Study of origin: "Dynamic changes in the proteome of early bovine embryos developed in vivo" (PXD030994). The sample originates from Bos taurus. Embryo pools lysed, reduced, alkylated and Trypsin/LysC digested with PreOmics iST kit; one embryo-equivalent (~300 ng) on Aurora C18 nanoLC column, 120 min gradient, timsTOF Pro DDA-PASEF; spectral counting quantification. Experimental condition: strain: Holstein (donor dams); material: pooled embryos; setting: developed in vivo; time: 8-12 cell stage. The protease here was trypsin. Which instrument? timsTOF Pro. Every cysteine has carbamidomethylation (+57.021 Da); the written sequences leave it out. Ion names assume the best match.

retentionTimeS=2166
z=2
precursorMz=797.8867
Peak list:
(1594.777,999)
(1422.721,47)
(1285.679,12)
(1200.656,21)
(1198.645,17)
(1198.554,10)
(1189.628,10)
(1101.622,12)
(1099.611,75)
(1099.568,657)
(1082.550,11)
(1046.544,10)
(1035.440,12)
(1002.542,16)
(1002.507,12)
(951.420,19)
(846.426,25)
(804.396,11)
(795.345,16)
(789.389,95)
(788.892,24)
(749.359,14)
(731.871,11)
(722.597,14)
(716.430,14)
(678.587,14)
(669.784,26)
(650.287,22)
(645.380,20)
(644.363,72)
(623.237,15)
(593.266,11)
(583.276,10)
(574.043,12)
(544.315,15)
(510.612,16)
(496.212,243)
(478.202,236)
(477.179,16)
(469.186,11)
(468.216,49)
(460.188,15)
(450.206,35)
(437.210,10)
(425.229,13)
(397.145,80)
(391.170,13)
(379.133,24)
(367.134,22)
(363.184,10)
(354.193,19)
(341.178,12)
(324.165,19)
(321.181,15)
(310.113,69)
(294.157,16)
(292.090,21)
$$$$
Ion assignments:
310.113,b3
324.165,internal-HSV
341.178,internal-SVPG
379.133,b4-18
397.145,b4
468.216,a5
478.202,b5-18
496.212,b5
593.266,b6
644.363,y6
650.287,b7
731.871,y15-17^2
749.359,b8
788.892,prec-18^2
789.389,prec-17^2
846.426,y8
951.420,b10
1002.507,y10
1082.550,y11-17
1099.568,y11
1198.645,y12
1285.679,y13
1422.721,y14
1594.777,prec
What it could be:
1) DGHSVPGVSDTPTGLR	99%
Mods: none
Chemical formula: C66H107N21O25
Calculated mass: 1593.7747 Da
Bond coverage: 8 of 15
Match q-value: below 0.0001
From protein: Wee1-like protein kinase (WEE2, A0AAA9TMY2)
Position in protein: 528-543
Protein's organism: Bos taurus
Residues whose order the peaks leave open: D1-G2, S9-D10, T11-R16